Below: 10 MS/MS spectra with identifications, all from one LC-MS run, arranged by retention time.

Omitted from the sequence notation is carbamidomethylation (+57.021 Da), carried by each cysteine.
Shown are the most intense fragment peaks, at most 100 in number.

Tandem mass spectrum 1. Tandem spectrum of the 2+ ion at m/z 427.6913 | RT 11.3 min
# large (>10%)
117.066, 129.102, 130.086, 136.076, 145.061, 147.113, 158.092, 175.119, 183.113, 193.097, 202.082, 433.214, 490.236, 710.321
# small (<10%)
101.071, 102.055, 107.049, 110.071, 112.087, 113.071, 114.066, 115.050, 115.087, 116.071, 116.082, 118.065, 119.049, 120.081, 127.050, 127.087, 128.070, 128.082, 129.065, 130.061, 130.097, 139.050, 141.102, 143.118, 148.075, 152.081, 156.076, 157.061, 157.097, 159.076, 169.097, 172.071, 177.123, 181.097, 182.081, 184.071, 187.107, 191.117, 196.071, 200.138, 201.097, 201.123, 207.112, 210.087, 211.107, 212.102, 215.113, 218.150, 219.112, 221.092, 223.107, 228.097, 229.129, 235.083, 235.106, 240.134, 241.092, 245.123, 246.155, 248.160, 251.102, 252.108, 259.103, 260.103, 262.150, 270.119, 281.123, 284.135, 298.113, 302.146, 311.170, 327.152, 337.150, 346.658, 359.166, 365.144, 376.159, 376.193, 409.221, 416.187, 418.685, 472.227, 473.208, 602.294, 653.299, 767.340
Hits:
  SGGYGGGGSR [0.99]
Molecular formula: C33H51N13O14; Mass error: +0.2 ppm
Assigned peaks: 136.076 is imm(Y), 490.236 is y(6), 145.061 is b(2), 193.097 is internal GY-CO, 175.119 is y(1), 433.214 is y(5), 158.092 is y(1)-NH3, 202.082 is b(3), 117.066 is a(2), 710.321 is y(8), 653.299 is y(7), 337.150 is a(4), 112.087 is imm(R-NH3), 376.193 is y(4), 221.092 is internal GY, 302.146 is y(3)-NH3, 184.071 is b(3)-H2O, 473.208 is y(6)-NH3, 359.166 is y(4)-NH3, 245.123 is y(2)-NH3, 115.050 is internal GG, 127.050 is b(2)-H2O, 346.658 is y(8)-H2O++, 418.685 is prec-H2O++, 767.340 is y(9), 172.071 is internal GGG, 365.144 is b(4), 416.187 is y(5)-NH3, 259.103 is internal GGGS, 327.152 is y(7)++, 262.150 is y(2), 472.227 is y(6)-H2O

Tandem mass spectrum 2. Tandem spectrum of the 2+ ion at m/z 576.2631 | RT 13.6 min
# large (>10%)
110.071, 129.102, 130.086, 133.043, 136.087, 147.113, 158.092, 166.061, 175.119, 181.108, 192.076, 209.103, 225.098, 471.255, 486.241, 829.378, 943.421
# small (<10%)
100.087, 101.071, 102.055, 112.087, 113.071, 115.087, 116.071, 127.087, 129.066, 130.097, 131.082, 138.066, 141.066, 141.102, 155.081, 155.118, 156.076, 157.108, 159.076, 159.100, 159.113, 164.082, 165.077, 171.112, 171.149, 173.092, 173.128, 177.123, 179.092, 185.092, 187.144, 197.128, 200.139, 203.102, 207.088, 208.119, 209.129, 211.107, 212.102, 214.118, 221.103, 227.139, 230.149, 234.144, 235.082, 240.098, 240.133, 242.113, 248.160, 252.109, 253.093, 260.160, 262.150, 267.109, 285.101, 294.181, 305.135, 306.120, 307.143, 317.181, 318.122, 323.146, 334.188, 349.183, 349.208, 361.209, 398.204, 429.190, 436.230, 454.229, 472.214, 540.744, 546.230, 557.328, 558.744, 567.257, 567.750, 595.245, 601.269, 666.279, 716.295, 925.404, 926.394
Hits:
  AHNLDDHSSR [0.99]
Molecular formula: C45H70N18O18; Mass error: +0.1 ppm
Assigned peaks: 110.071 is imm(H), 209.103 is b(2), 486.241 is y(4), 943.421 is y(8), 175.119 is y(1), 181.108 is a(2), 158.092 is y(1)-NH3, 829.378 is y(7), 225.098 is internal HS, 253.093 is internal DH, 323.146 is b(3), 601.269 is y(5), 716.295 is y(6), 252.109 is internal HN, 926.394 is y(8)-NH3, 112.087 is imm(R-NH3), 207.088 is internal HS-H2O, 540.744 is y(9)++, 305.135 is b(3)-H2O, 567.257 is prec-H2O++, 262.150 is y(2), 472.214 is y(8)++, 349.183 is y(3), 567.750 is prec-NH3++, 925.404 is y(8)-H2O, 157.108 is y(1)-H2O, 666.279 is b(6), 306.120 is b(3)-NH3, 436.230 is b(4)

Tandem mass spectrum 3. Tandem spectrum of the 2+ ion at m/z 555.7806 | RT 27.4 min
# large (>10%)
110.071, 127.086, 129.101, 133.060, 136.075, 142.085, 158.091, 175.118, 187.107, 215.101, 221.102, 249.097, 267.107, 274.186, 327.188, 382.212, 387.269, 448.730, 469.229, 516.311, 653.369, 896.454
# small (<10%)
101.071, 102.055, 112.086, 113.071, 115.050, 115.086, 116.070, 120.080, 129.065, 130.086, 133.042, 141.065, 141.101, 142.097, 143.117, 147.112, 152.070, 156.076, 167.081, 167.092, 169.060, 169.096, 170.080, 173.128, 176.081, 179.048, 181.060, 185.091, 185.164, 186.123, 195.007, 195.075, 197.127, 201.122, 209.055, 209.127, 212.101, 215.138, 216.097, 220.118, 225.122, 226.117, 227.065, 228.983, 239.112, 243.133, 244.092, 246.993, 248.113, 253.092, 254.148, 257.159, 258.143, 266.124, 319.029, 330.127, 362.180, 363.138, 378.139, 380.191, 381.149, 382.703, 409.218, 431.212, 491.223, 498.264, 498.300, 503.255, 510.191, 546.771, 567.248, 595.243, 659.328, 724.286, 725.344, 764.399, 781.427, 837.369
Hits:
  DVDQHEIVR [0.99]
Molecular formula: C46H75N15O17; Mass error: +0.1 ppm
Assigned peaks: 187.107 is a(2), 110.071 is imm(H), 175.118 is y(1), 516.311 is y(4), 653.369 is y(5), 249.097 is internal HE-H2O, 387.269 is y(3), 215.101 is b(2), 896.454 is y(7), 158.091 is y(1)-NH3, 267.107 is internal HE, 274.186 is y(2), 448.730 is y(7)++, 327.188 is y(5)++, 382.212 is y(6)-H2O++, 101.071 is imm(Q), 781.427 is y(6), 382.703 is y(6)-NH3++, 257.159 is y(2)-NH3, 239.112 is internal HE-CO, 215.138 is internal EI-CO, 362.180 is internal HEI-H2O, 510.191 is internal DQHE, 498.264 is y(8)++, 244.092 is internal DQ, 102.055 is imm(E), 112.086 is imm(R-NH3), 381.149 is internal DQH, 498.300 is y(4)-H2O, 546.771 is prec-H2O++, 380.191 is internal HEI, 243.133 is internal EI, 724.286 is b(6), 216.097 is internal DQ-CO, 764.399 is y(6)-NH3, 330.127 is b(3), 595.243 is b(5), 837.369 is b(7), 225.122 is internal EI-H2O, 567.248 is a(5), 266.124 is internal QH

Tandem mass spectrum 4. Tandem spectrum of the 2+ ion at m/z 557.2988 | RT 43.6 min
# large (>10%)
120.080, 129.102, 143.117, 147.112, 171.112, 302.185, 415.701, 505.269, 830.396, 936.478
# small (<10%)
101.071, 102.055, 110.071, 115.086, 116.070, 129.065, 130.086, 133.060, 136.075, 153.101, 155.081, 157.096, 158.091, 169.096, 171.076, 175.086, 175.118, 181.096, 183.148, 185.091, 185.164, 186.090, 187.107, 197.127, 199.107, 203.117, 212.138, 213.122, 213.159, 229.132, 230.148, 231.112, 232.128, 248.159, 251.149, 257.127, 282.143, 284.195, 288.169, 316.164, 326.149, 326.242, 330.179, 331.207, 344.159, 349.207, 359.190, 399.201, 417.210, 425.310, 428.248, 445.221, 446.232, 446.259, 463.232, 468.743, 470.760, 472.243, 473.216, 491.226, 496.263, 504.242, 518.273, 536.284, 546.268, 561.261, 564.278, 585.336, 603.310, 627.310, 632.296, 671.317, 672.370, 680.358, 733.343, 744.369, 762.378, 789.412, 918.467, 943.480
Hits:
  AVLPTADDGVR [0.99]
Molecular formula: C47H80N14O17; Mass error: +0.4 ppm
Assigned peaks: 830.396 is y(8), 171.112 is b(2), 143.117 is a(2), 415.701 is y(8)++, 331.207 is y(3), 175.118 is y(1), 733.343 is y(7), 472.243 is y(9)++, 632.296 is y(6), 446.232 is y(4), 158.091 is y(1)-NH3, 284.195 is b(3), 561.261 is y(5), 943.480 is y(9), 153.101 is b(2)-H2O

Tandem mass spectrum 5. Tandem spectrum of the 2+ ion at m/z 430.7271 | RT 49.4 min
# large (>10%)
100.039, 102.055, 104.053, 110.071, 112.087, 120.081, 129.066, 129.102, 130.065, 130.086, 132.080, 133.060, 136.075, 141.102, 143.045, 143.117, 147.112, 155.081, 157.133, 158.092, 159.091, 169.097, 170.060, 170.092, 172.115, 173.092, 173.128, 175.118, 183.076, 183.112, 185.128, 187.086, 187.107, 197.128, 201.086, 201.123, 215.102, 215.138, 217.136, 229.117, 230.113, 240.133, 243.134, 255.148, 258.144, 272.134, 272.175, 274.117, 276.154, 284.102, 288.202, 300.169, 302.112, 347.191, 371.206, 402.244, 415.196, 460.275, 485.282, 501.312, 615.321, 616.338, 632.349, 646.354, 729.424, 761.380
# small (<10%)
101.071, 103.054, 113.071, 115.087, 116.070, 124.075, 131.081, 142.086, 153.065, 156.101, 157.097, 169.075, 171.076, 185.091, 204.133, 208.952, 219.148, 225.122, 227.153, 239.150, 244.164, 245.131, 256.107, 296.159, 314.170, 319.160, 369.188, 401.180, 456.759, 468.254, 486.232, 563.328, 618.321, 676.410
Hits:
  VDWLAEK [0.90]
Molecular formula: C40H61N9O12; Mass error: -5.0 ppm
Assigned peaks: 159.091 is imm(W), 129.102 is y(1)-H2O, 646.354 is y(5), 761.380 is y(6), 347.191 is y(3), 147.112 is y(1), 130.086 is y(1)-NH3, 187.107 is a(2), 258.144 is y(2)-H2O, 215.102 is b(2), 460.275 is y(4), 276.154 is y(2), 102.055 is imm(E), 415.196 is internal DWL, 371.206 is internal WLA, 296.159 is internal LAE-H2O, 401.180 is b(3), 486.232 is internal DWLA, 314.170 is internal LAE

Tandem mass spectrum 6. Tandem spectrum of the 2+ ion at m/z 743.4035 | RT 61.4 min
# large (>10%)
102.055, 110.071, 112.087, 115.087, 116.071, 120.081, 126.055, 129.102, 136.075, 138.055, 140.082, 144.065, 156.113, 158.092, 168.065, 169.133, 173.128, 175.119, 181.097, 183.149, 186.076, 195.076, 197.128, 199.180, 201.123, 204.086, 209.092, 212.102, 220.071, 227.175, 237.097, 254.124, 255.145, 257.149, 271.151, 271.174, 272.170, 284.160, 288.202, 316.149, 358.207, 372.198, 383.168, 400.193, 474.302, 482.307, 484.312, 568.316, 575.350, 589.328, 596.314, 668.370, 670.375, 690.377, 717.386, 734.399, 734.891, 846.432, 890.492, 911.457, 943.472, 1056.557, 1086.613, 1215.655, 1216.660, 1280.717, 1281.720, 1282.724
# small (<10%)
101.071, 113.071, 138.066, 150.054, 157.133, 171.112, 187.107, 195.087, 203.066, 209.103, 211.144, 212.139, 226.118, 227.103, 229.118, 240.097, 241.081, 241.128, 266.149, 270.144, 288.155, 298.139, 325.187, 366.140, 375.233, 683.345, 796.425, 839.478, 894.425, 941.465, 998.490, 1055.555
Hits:
  NREPVSLDSLSIR [0.99]
Molecular formula: C62H108N20O22; Mass error: -1.5 ppm
Assigned peaks: 175.119 is y(1), 575.350 is y(5), 254.124 is b(2)-NH3, 271.151 is b(2), 911.457 is b(8), 1086.613 is y(10), 734.891 is prec-NH3++, 158.092 is y(1)-NH3, 400.193 is b(3), 372.198 is a(3), 890.492 is y(8), 112.087 is imm(R-NH3), 271.174 is y(2)-NH3, 102.055 is imm(E), 288.202 is y(2), 284.160 is internal PVS, 383.168 is b(3)-NH3, 568.316 is a(5), 316.149 is internal SLD, 690.377 is y(6), 596.314 is b(5), 734.399 is prec-H2O++, 1216.660 is y(11) isotope, 358.207 is y(3)-NH3, 1215.655 is y(11), 796.425 is b(7), 266.149 is internal PVS-H2O, 683.345 is b(6), 375.233 is y(3), 270.144 is internal SLS-H2O, 288.155 is internal SLS, 894.425 is b(8)-NH3, 298.139 is internal SLD-H2O, 998.490 is b(9)

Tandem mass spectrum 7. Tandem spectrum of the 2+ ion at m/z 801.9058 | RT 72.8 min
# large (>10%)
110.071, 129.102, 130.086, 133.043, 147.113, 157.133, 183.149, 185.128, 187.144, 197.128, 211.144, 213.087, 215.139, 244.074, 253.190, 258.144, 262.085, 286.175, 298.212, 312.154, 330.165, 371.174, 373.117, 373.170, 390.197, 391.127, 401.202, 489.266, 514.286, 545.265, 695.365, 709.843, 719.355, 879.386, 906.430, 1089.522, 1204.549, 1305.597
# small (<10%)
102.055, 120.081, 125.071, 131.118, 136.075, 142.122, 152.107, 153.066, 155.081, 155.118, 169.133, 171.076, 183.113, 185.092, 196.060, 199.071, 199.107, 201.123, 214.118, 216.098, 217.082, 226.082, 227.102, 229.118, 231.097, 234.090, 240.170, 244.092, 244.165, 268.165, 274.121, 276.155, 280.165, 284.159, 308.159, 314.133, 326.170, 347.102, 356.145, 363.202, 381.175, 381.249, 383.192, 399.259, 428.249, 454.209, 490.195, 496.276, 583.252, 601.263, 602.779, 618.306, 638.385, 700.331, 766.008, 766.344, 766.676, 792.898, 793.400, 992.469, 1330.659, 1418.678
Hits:
  IALTDPICTEVNEK [0.99]
Molecular formula: C68H115N17O25S; Mass error: -0.0 ppm
Assigned peaks: 185.128 is b(2), 1089.522 is y(9), 157.133 is a(2), 183.149 is internal PI-CO, 879.386 is y(7), 1204.549 is y(10), 390.197 is y(3), 545.265 is y(9)++, 211.144 is internal PI, 1305.597 is y(11), 312.154 is internal LTD-H2O, 298.212 is b(3), 330.165 is internal LTD, 215.139 is internal LT, 514.286 is b(5), 371.174 is internal PIC, 129.102 is y(1)-H2O, 373.117 is internal CTE-H2O, 197.128 is internal LT-H2O, 391.127 is internal CTE, 213.087 is internal DP, 489.266 is y(4), 719.355 is y(6), 147.113 is y(1), 258.144 is y(2)-H2O, 401.202 is internal ALTD, 709.843 is y(12)++, 244.074 is internal CT-H2O, 262.085 is internal CT, 130.086 is y(1)-NH3, 187.144 is internal LT-CO, 373.170 is y(3)-NH3, 286.175 is internal ALT, 133.043 is imm(C(cam)), 399.259 is b(4), 276.155 is y(2), 185.092 is internal DP-CO, 496.276 is b(5)-H2O, 268.165 is internal ALT-H2O, 793.400 is prec-H2O++ isotope, 231.097 is internal TE, 618.306 is y(5), 201.123 is internal EV-CO, 217.082 is internal TD, 792.898 is prec-H2O++, 602.779 is y(10)++, 992.469 is y(8), 601.263 is internal PICTE, 274.121 is internal IC, 244.092 is internal NE, 326.170 is internal DPI, 700.331 is internal PICTEV, 490.195 is internal CTEV, 102.055 is imm(E), 1418.678 is y(12), 381.249 is b(4)-H2O, 234.090 is internal CT-CO, 199.071 is internal TD-H2O, 226.082 is internal NE-H2O, 214.118 is internal VN, 314.133 is internal TDP, 229.118 is internal EV, 216.098 is internal NE-CO

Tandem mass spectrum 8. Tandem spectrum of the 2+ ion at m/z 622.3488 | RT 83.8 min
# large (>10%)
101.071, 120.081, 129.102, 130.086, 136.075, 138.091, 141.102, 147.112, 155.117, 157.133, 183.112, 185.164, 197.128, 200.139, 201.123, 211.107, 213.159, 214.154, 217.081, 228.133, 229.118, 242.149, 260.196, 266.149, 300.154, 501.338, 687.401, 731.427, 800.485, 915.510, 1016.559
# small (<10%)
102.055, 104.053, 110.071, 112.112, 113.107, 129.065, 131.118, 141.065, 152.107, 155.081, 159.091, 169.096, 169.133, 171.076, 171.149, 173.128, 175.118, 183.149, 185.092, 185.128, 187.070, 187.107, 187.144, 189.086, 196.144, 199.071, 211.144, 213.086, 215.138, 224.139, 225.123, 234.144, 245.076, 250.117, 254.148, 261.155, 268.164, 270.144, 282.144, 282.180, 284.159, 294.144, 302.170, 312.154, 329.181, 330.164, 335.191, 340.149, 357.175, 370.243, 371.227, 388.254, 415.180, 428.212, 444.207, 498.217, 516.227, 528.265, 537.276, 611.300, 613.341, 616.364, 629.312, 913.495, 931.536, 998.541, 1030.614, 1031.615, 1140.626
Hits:
  NLTDLADLQIK [0.99]
Molecular formula: C54H94N14O19; Mass error: +0.9 ppm
Assigned peaks: 200.139 is a(2), 1016.559 is y(9), 228.133 is b(2), 129.102 is y(1)-H2O, 147.112 is y(1), 915.510 is y(8), 300.154 is internal DLA, 687.401 is y(6), 101.071 is imm(Q), 211.107 is b(2)-NH3, 800.485 is y(7), 130.086 is y(1)-NH3, 501.338 is y(4), 260.196 is y(2), 616.364 is y(5), 371.227 is y(3)-NH3, 312.154 is b(3)-NH3, 330.164 is internal LTD, 613.341 is prec-H2O++, 357.175 is internal DLQ, 370.243 is y(3)-H2O, 444.207 is b(4), 415.180 is internal DLAD, 388.254 is y(3), 329.181 is b(3), 611.300 is b(6)-NH3, 428.212 is internal ADLQ, 998.541 is y(9)-H2O

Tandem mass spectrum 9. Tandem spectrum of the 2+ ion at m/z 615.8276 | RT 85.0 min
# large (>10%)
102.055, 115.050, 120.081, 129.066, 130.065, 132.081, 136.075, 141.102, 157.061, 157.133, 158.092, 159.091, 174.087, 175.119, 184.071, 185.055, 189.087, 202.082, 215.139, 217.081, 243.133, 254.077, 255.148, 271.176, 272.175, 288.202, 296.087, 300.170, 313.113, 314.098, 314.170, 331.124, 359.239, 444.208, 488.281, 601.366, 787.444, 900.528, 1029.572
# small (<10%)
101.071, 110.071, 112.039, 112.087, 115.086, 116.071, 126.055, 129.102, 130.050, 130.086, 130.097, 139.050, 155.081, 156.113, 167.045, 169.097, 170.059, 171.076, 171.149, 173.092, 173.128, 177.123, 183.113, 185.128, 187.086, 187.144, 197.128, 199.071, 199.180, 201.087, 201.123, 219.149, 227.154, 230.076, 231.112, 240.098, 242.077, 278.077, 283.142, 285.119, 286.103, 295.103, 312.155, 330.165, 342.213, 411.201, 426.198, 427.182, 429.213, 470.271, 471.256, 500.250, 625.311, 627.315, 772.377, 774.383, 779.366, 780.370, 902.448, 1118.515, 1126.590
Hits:
  NSELWLEAIR [0.99]
Molecular formula: C55H87N15O17; Mass error: +0.2 ppm
Assigned peaks: 787.444 is y(6), 175.119 is y(1), 202.082 is b(2), 159.091 is imm(W), 601.366 is y(5), 900.528 is y(7), 331.124 is b(3), 488.281 is y(4), 102.055 is imm(E), 359.239 is y(3), 185.055 is b(2)-NH3, 272.175 is internal LW-CO, 300.170 is internal LW, 174.087 is a(2), 243.133 is internal EL, 313.113 is b(3)-H2O, 1029.572 is y(8), 314.098 is b(3)-NH3, 215.139 is internal EL-CO, 314.170 is internal LEA, 217.081 is internal SE, 157.133 is internal AI-CO, 184.071 is b(2)-H2O, 158.092 is y(1)-NH3, 288.202 is y(2), 271.176 is y(2)-NH3, 189.087 is internal SE-CO, 444.208 is b(4), 112.087 is imm(R-NH3), 185.128 is internal AI, 201.087 is internal EA, 199.071 is internal SE-H2O, 429.213 is internal ELW, 312.155 is internal SEL-H2O, 173.092 is internal EA-CO, 342.213 is y(3)-NH3, 426.198 is b(4)-H2O, 500.250 is internal WLEA, 427.182 is b(4)-NH3, 411.201 is internal ELW-H2O, 470.271 is y(4)-H2O, 330.165 is internal SEL, 471.256 is y(4)-NH3

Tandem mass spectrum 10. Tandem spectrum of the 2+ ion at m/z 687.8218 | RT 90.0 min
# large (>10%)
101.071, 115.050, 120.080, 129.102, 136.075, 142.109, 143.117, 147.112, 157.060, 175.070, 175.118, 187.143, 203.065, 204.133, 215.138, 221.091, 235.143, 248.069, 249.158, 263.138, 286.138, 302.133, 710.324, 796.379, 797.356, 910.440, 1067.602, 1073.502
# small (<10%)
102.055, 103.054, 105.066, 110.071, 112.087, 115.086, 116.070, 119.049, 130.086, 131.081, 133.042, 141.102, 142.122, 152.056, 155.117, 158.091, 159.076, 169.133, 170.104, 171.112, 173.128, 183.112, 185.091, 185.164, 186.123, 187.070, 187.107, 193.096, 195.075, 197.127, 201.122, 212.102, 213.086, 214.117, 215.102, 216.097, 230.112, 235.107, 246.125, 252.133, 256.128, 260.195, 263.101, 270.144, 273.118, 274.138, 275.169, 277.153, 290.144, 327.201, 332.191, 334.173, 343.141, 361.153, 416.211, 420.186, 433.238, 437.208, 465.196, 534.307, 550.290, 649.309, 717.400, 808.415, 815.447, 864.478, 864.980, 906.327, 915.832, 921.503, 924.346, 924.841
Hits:
  SDVYLSCLFDR [0.99]
Molecular formula: C60H91N15O20S; Mass error: +0.4 ppm
Assigned peaks: 136.075 is imm(Y), 797.356 is y(6), 120.080 is imm(F), 910.440 is y(7), 175.118 is y(1), 302.133 is b(3), 1073.502 is y(8), 203.065 is b(2), 249.158 is internal YL-CO, 235.143 is internal VY-CO, 263.138 is internal VY, 710.324 is y(5), 175.070 is a(2), 248.069 is internal SC, 437.208 is y(3), 215.102 is internal DV, 277.153 is internal YL, 465.196 is b(4), 420.186 is y(3)-NH3, 361.153 is internal LSC, 158.091 is y(1)-NH3, 273.118 is y(2)-NH3, 187.107 is internal DV-CO, 550.290 is y(4), 290.144 is y(2), 133.042 is imm(C(cam)), 343.141 is internal LSC-H2O, 274.138 is a(3), 173.128 is internal LS-CO, 201.122 is internal LS, 112.087 is imm(R-NH3), 183.112 is internal LS-H2O, 263.101 is internal FD, 235.107 is internal FD-CO

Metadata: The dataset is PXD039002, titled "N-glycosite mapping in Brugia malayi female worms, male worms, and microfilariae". The analysed material came from Brugia malayi. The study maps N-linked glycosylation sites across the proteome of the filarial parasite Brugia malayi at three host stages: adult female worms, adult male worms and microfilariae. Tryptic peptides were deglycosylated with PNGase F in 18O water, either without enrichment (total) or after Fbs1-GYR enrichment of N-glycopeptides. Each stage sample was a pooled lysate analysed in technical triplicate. The sample: material: microfilariae; time: microfilariae; treatment: PNGase F deglycosylation in 18O water; extract: total tryptic peptides (no enrichment). Proteins were proteolysed with trypsin. The instrument in this experiment was Q Exactive; ions were fragmented by HCD.